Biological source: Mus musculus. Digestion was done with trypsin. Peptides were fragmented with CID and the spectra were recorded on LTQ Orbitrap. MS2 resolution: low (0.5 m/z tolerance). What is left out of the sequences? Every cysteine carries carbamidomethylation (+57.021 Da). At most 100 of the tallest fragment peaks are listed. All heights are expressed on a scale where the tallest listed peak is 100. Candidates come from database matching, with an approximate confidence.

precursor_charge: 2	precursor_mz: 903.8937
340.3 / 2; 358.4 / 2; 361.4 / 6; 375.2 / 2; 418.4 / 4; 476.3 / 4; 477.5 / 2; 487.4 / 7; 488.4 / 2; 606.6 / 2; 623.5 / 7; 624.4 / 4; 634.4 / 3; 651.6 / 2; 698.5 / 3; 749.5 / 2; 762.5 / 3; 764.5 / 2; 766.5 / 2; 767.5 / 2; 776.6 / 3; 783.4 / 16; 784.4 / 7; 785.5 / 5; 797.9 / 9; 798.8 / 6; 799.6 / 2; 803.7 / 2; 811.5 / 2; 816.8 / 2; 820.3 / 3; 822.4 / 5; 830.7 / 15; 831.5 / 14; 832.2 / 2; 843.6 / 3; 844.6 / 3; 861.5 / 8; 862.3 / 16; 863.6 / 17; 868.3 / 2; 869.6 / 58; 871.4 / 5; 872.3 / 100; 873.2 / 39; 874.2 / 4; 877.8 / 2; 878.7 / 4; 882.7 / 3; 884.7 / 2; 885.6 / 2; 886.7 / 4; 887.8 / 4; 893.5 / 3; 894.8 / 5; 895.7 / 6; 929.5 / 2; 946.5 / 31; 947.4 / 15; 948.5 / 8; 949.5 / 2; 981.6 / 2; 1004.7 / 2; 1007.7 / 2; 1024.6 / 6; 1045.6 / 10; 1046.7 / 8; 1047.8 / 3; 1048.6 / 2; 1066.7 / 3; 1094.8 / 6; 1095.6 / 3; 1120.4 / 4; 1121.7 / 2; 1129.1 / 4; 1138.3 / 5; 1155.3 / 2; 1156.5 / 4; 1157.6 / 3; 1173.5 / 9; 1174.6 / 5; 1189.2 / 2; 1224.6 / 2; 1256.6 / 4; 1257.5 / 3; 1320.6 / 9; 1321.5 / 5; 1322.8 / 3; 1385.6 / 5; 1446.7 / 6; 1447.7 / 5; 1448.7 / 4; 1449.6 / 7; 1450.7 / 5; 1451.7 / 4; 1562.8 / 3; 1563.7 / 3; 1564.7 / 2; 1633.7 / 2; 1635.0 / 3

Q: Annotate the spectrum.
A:
476.3 y4+
623.5 y5+ +F
783.4 y6+ +C
946.5 y7+ +Y
1045.6 y8+ +V
1173.5 y9+ +Q
1320.6 y10+ +M[Oxidation]
1449.6 y11+ +E
1562.8 y12+ +L
830.7 y13++ +P
358.4 b3+ +FPL
487.4 b4+ +E
634.4 b5+ +M[Oxidation]
762.5 b6+ +Q
861.5 b7+ +V
1024.6 b8+ +Y
1446.7 b11+ +CFD
929.5 y7-NH3+
340.3 b3-H2O+
843.6 b7-H2O+
488.4 b4+ M+1
624.4 y5+ M+1
784.4 y6+ M+1
947.4 y7+ M+1
1046.7 y8+ M+1
1174.6 y9+ M+1
1321.5 y10+ M+1
1447.7 b11+ M+1
1450.7 y11+ M+1
1563.7 y12+ M+1

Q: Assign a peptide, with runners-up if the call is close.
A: FPLEM[Oxidation]QVYCFDADR
Match probability: 99%